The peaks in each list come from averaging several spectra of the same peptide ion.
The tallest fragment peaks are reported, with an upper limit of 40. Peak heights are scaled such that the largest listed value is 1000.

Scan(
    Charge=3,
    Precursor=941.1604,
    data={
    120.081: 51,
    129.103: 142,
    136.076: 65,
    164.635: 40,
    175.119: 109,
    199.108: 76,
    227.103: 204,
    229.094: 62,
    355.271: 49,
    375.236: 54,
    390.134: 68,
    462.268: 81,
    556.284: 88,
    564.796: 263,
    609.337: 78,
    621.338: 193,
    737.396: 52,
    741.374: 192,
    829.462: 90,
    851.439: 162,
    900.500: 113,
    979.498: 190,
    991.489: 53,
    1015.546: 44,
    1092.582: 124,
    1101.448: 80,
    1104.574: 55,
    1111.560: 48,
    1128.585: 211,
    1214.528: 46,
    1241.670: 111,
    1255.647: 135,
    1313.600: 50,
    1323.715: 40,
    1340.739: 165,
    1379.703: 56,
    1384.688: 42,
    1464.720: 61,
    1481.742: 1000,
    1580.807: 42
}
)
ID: KLINSC[+57.0215]LANNLVPEYLQNQFSSIR (very high)
Monoisotopic mass: 2820.4592 Da | Matched intensity: 87%
Annotated peaks: 120.081 (immonium F), 136.076 (immonium Y), 175.119 (y1), 199.108 (int. PE-CO), 227.103 (int. PE), 229.094 (int. NN), 355.271 (b3), 375.236 (y3), 462.268 (y4), 556.284 (b10-NH3 2+), 564.796 (b10 2+), 609.337 (y5), 621.338 (b11 2+), 737.396 (y6), 741.374 (y12 2+), 829.462 (b7), 851.439 (y7), 900.500 (b8), 979.498 (y8), 1092.582 (y9), 1111.560 (b10-NH3), 1128.585 (b10), 1241.670 (b11), 1255.647 (y10), 1323.715 (b12-NH3), 1340.739 (b12), 1384.688 (y11), 1464.720 (y12-NH3), 1481.742 (y12), 1580.807 (y13)

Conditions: The sample originates from Escherichia coli. How were the ions fragmented? By HCD.